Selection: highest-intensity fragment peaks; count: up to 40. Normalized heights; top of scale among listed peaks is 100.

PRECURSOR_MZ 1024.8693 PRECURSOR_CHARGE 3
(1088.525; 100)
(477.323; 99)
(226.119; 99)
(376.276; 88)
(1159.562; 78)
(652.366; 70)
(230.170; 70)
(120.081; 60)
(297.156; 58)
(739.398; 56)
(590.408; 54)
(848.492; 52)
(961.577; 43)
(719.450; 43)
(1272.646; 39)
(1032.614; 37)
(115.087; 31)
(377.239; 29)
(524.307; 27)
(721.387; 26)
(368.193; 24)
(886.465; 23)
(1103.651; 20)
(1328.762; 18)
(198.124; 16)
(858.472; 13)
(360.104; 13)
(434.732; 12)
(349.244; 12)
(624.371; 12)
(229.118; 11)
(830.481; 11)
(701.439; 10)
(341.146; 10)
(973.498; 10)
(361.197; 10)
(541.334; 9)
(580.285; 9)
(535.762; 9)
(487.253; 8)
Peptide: [TMT6plex]-FFQSFSDALIDEDPQAALEELTK[TMT6plex]
Assignment confidence: secure, 99%
Other contenders: nothing close
Mods: a TMT 6/10/11-plex tag on the N-terminus and a TMT 6/10/11-plex tag on K23; Formula: C134[13C]8H216N28[15N]2O45; Calculated mass: 3071.5745 Da; Error: +3.8 ppm; Explained intensity: 94%; Bonds covered: 18 of 22; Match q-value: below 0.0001; Protein match: Protein SGT1 homolog (SUGT1, Q9Y2Z0); Protein positions: 14-36; Organism: Homo sapiens; Observed mass: 3071.586 Da; Order taken from the database: I10-D13, P14-Q15
Assigned peaks: 376.276 (y1); 477.323 (y2); 590.408 (y3); 719.450 (y4); 848.492 (y5); 961.577 (y6); 1032.614 (y7); 1103.651 (y8); 1328.762 (y10); 377.239 (b1); 524.307 (b2); 652.366 (b3); 739.398 (b4); 886.465 (b5); 973.498 (b6); 1088.525 (b7); 1159.562 (b8); 1272.646 (b9); 701.439 (y4-H2O); 830.481 (y5-H2O); 721.387 (b4-H2O); 349.244 (a1); 624.371 (a3); 858.472 (a5); 198.124 (int(PQ-CO)); 226.119 (int(PQ)); 229.118 (int(ID)); 297.156 (int(PQA)); 341.146 (int(DPQ)); 360.104 (int(DED)); 368.193 (int(PQAA)); 120.081 (F immonium); 230.170 (intact tag)

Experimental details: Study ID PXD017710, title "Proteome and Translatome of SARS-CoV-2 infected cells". organism=Homo sapiens. The sample: run type: fraction series; material: cells; fraction: 4. Protein cleavage by trypsin. Fragmentation was carried out by HCD, with Q Exactive HF as the instrument.